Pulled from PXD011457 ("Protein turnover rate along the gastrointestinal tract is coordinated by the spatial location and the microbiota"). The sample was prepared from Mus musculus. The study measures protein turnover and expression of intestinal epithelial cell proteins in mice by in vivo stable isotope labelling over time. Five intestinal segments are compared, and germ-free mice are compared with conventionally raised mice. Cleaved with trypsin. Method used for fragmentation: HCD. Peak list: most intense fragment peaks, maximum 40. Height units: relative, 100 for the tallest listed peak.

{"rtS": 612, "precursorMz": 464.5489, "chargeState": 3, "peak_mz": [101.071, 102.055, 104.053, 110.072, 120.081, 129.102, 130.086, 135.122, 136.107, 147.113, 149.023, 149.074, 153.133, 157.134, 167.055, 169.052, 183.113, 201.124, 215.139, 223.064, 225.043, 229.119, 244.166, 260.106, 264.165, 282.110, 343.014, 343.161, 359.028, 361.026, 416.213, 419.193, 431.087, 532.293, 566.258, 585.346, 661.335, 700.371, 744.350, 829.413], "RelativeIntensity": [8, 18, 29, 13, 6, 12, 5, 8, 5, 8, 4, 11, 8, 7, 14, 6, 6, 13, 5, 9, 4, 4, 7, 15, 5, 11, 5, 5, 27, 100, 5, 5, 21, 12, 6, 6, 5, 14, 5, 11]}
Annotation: [(153.133, "y1 +K[Label:13C(6)]"), (532.293, "y5"), (661.335, "y6 +E"), (260.106, "b2 +MQ"), (135.122, "y1-H2O"), (136.107, "y1-NH3"), (264.165, "y2-NH3"), (101.071, "Q immonium"), (102.055, "E immonium"), (104.053, "M immonium"), (110.072, "H immonium")]
Proposed peptides:
1. MQVDQEEGGHQK[Label:13C(6)], probability 85%
Modifications: a heavy SILAC label on K12
Chemical formula: C49[13C]6H88N18O22S
Theoretical neutral mass: 1390.6243 Da
Error: +0.4 ppm
Matched intensity: 27%
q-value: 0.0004
From protein: Heat shock 70 kDa protein 4L (Hspa4l, P48722)
Position in protein: 528-539